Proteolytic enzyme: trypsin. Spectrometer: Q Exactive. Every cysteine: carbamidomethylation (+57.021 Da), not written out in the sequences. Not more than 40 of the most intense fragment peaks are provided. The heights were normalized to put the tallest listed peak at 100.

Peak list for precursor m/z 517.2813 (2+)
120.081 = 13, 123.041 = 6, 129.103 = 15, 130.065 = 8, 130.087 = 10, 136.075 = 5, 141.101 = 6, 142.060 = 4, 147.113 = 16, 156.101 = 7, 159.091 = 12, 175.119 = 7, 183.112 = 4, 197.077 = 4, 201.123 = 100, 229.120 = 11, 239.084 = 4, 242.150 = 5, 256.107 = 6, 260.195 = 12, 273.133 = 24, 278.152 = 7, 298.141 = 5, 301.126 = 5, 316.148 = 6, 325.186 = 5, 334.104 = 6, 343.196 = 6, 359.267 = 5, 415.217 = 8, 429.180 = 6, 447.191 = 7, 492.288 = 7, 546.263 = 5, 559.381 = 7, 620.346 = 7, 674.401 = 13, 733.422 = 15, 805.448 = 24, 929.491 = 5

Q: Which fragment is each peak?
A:
129.103 → y1-18
130.087 → y1-17
147.113 → y1
201.123 → a2
229.120 → b2
260.195 → y2
298.141 → internal-DSL-18
316.148 → internal-DSL
334.104 → internal-MDS
359.267 → y3
415.217 → internal-DSLV
447.191 → internal-IMDS
559.381 → y5
674.401 → y6
805.448 → y7

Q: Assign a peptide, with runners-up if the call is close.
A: DIMDSLVLK
Confidence in the match: firm

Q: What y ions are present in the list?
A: y1, y2, y3, y5, y6 and y7.